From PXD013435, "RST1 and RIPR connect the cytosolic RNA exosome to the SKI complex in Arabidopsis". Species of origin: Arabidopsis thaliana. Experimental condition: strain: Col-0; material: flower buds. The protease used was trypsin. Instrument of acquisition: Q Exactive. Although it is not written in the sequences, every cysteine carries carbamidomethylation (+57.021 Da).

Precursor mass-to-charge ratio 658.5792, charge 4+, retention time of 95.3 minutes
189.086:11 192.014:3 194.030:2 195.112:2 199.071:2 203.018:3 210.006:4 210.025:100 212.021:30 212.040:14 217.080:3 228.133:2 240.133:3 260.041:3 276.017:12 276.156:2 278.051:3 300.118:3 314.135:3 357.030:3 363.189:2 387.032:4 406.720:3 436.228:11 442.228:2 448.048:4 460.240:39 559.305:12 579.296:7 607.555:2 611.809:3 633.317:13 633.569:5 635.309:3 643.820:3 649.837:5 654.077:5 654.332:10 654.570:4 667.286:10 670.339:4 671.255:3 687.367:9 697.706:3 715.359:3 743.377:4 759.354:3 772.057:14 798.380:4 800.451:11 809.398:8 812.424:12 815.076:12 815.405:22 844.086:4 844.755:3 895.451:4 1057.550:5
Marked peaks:
ion	m/z
b2+	189.086
y2+	276.156
b3-H2O+	300.118
internal PSE	314.135
y3+	363.189
y4-H2O+	442.228
y4+	460.240
y5+	559.305
y19++++	579.296
y21++++	633.317
y21++++ isotope	633.569
precursor-H2O++++	654.077
precursor-H2O++++ isotope	654.332
b11++	667.286
y6-NH3+	670.339
b6+	671.255
y6+	687.367
y19+++	772.057
y7+	800.451
y20+++	815.076
y20+++ isotope	815.405
y21+++	844.086
y9+	1057.550
Sequences that fit:
* TSESHEERFTELKEQLQVPSEK (prob. 99%)
Mods: none; Calculated mass: 2630.2824 Da; Precursor error: +2.0 ppm; Matched intensity: 43%; Bond coverage: 12 of 21; Stretches of unproven order: S4-E6, E7-E11, L12-K13, E14-Q15, E21-K22